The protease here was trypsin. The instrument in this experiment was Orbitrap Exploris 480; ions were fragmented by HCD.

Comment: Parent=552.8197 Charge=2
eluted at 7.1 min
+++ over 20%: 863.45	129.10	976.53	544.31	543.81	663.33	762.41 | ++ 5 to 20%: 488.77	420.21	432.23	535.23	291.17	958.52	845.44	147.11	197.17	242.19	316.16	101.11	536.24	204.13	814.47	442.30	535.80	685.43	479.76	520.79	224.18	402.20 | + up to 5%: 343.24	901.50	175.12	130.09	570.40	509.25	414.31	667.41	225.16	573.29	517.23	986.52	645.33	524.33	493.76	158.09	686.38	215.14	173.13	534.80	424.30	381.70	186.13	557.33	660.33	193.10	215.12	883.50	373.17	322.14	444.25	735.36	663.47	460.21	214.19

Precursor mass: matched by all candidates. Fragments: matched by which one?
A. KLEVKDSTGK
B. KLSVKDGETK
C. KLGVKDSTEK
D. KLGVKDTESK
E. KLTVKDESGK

E, namely KLTVKDESGK.

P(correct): 0.99
Fragment matches:
863.45  y_8
129.10  y_1-H2O
976.53  y_9
544.31  parent-NH3 2+
543.81  parent-H2O 2+
663.33  y_6
762.41  y_7
488.77  y_9 2+
420.21  y_4
432.23  y_8 2+
291.17  y_3
958.52  b_9
845.44  y_8-H2O
147.11  y_1
242.19  b_2
101.11  a_1
204.13  y_2
814.47  b_7
442.30  b_4
685.43  b_6
479.76  b_9 2+
224.18  b_2-H2O
402.20  y_4-H2O
343.24  b_3
901.50  b_8
130.09  y_1-NH3
570.40  b_5
414.31  a_4
667.41  b_6-H2O
225.16  b_2-NH3
517.23  y_5-H2O
645.33  y_6-H2O
424.30  b_4-H2O
381.70  y_7 2+
186.13  y_2-H2O
883.50  b_8-H2O
373.17  int. KDE
444.25  int. TVKD
460.21  int. KDES
214.19  a_2